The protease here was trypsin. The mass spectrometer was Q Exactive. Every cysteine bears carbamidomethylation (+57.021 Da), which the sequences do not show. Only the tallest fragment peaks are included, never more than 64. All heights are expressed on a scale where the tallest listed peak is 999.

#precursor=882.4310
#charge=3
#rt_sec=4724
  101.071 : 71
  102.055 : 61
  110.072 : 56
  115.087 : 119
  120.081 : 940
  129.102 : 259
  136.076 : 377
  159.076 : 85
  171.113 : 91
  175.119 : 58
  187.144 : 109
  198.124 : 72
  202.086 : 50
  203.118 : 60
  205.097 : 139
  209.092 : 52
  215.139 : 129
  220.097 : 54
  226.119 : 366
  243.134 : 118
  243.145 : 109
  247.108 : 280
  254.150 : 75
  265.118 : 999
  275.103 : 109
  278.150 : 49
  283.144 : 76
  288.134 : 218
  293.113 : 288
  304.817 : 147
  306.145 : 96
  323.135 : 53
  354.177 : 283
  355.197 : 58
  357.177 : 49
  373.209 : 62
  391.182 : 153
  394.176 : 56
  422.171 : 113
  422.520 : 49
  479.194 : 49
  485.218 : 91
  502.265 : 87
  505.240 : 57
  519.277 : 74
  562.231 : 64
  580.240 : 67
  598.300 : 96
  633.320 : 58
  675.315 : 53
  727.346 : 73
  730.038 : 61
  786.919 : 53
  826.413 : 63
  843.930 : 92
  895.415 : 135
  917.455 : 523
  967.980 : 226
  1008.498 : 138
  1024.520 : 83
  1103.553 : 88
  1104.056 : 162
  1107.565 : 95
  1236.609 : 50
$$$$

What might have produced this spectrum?
EYFGTLTPQQMLEVIFDNKKDE
Assignment confidence: high

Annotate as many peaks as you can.
101.071,immonium Q
102.055,a1
120.081,immonium F
136.076,immonium Y
159.076,int(GT)
187.144,int(TL-CO)
198.124,int(PQ-CO)
205.097,int(FG)
215.139,int(TL)
226.119,int(PQ)
243.134,int(LE)
243.145,int(NK)
265.118,a2
275.103,b2-H2O
288.134,int(FGT-H2O)
293.113,b2
306.145,int(FGT)
354.177,int(PQQ)
373.209,int(GTLT)
391.182,y3
422.171,b3-H2O
479.194,b4-H2O
485.218,int(PQQM)
505.240,int(FDNK)
519.277,y4
580.240,b5-H2O
598.300,int(PQQML)
633.320,y5
727.346,int(PQQMLE)
895.415,y7
917.455,y15^2+
967.980,y16^2+
1008.498,y8
1024.520,y17^2+
1103.553,y19^2+
1104.056,y19^2+ isotope
1107.565,y9
1236.609,y10

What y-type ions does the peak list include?
y3, y4, y5, y7, y8, y9, y10, y15, y16, y17 and y19.

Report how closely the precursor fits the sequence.
Theoretical m/z 882.4316; mass error -0.7 ppm.

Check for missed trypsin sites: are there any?
Missed sites: 2, after K19 and K20.

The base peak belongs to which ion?
The identity of the m/z 265.118 peak is a2: the first 2 residues (EY), charge 1+, minus CO.